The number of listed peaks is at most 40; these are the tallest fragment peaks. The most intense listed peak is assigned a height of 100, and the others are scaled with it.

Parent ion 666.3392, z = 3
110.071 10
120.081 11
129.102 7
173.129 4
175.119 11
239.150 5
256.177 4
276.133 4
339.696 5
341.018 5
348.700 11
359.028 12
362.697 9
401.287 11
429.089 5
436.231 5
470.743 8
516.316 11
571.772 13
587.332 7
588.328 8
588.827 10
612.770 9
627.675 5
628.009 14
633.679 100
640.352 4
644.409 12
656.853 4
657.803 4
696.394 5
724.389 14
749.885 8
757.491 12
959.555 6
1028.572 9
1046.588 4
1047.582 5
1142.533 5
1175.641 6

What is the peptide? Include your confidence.
VRFPSHFS(+79.97)SDLKDLLR
Estimated confidence: almost certain, 98%
Other possibilities: none

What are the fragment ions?
imm. H = 110.071; b2-17^2+ = 120.081; y1 = 175.119; b2-17 = 239.150; b2 = 256.177; b6^2+ = 362.697; y3 = 401.287; b7^2+ = 436.231; b8-98^2+ = 470.743; y4 = 516.316; b10-98^2+ = 571.772; b5 = 587.332; y10-98^2+ = 588.328; y10-98^2+ 13C = 588.827; precursor-98^3+ = 633.679; y5 = 644.409; y11-98^2+ = 656.853; a6 = 696.394; b6 = 724.389; b13-98^2+ = 749.885; y6 = 757.491; y8 = 959.555; y9-98 = 1028.572; b10-98 = 1142.533; y10-98 = 1175.641

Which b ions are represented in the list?
b2, b5, b6 and b7.

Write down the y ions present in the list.
y1, y3, y4, y5, y6 and y8.

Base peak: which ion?
m/z 633.679 is due to precursor-98^3+, that is, the whole peptide after loss of phosphoric acid.